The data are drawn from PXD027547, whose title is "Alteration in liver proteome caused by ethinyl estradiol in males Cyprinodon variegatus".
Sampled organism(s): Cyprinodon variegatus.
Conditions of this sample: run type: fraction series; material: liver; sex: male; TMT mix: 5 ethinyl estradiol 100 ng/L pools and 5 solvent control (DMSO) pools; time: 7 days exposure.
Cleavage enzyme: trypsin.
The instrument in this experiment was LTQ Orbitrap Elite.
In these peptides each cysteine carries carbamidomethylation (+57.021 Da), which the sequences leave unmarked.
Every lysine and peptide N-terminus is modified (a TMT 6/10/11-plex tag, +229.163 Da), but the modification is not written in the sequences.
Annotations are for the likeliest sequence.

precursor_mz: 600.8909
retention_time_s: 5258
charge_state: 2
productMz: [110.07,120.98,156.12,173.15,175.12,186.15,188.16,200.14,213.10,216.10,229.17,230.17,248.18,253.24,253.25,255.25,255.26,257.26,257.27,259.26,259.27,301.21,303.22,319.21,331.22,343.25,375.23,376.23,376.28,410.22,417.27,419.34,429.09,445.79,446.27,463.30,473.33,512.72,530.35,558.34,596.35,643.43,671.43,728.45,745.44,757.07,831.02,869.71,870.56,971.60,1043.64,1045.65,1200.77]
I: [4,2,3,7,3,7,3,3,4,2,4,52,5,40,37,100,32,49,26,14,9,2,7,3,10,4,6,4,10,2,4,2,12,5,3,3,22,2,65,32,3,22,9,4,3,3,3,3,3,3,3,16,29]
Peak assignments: y1 = 376.28; y2 = 473.33; y3 = 530.35; y4 = 643.43; y6 = 870.56; b1 = 331.22; b3 = 558.34; b4 = 671.43; b5 = 728.45; a1 = 303.22; a2 = 417.27; p = 1200.77; cleaved tag = 230.17
Candidate peptides:
1. TNLIGPK: very likely, 95%
Monoisotopic mass: 1199.7644 Da | Precursor error: +2.4 ppm | Matched intensity: 38% | Bond coverage: 5 of 6 | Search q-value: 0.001 | Measured neutral mass: 1199.767 Da | Order not fixed by the main ion series: N2-L3